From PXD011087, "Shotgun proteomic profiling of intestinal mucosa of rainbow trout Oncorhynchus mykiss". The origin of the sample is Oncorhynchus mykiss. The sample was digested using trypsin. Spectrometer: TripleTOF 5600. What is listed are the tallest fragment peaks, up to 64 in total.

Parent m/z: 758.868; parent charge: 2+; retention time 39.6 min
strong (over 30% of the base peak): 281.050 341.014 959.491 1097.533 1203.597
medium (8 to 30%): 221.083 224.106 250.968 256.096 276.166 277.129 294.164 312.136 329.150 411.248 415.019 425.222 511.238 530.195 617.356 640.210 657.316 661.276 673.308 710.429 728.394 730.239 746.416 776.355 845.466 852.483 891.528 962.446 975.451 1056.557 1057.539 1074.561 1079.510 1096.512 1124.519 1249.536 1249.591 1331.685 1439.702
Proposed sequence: ANQEDNVEVEITR
Certainty: 0.99
Close rivals: none found
Elemental formula: C61H101N19O26
Explained intensity: 18%
Neutral mass: 1515.721 Da
Order taken from the database: A1-Q3, D5-N6, V9-I11, T12-R13
Explained peaks: 276.166 = y2, 617.356 = y5, 657.316 = y11-H2O²⁺, 728.394 = y6-H2O, 746.416 = y6, 845.466 = y7, 1074.561 = y9, 1203.597 = y10